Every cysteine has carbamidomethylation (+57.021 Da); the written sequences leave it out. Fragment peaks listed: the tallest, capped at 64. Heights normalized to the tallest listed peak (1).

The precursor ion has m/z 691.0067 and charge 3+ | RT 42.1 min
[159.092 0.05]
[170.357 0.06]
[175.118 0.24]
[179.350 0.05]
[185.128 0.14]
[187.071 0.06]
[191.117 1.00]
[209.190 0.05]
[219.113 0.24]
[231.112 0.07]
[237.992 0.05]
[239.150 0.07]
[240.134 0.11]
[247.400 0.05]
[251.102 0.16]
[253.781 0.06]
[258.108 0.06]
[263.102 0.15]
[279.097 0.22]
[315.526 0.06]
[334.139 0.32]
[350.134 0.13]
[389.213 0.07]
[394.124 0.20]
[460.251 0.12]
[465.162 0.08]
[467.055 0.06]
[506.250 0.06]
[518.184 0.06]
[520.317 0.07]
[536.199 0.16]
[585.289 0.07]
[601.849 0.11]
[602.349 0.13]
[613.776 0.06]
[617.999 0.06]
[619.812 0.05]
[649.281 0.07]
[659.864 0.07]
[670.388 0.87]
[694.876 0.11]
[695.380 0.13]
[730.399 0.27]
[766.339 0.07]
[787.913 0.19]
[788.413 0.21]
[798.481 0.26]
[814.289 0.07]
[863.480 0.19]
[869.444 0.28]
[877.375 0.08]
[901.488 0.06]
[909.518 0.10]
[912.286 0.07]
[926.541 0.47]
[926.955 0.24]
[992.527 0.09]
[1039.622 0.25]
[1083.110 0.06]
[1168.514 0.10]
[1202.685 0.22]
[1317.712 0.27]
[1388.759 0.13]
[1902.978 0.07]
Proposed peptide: AFDYDAADYLQKPIAVDR
P(correct): 0.99
Mods: none
Molecular formula: C94H139N23O30
Error: -3.6 ppm
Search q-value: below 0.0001
Order taken from the database: A1-F2, P13-I14, V16-D17
Peak assignments: a2 = 191.117; y6 = 670.388; y8 = 926.541; b3 = 334.139; y15^2 = 869.444; y13^2 = 730.399; y11 = 1317.712; y7 = 798.481; y9 = 1039.622; b2 = 219.113; y16^2 = 926.955; y1 = 175.118; y10 = 1202.685; internal-DY = 279.097; y14^2 iso1 = 788.413; internal-DYD = 394.124; y14^2 = 787.913; internal-DY-CO = 251.102; internal-FD = 263.102; internal-IA = 185.128; internal-YDA = 350.134; y12 = 1388.759; y12^2 iso1 = 695.380; y10^2 iso1 = 602.349; y4 = 460.251; y10^2 = 601.849; y12^2 = 694.876; y8-NH3 = 909.518; internal-DYDA = 465.162; y9^2 = 520.317; y3 = 389.213; internal-DAA = 258.108; internal-DA = 187.071

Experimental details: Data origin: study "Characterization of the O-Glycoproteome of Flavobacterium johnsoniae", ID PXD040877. Sample origin: Flavobacterium johnsoniae UW101. Sample conditions: strain: UW101; extract: SDS-PAGE gel bands, trypsin digest. Proteins were digested with trypsin. Instrument = Orbitrap Fusion Lumos.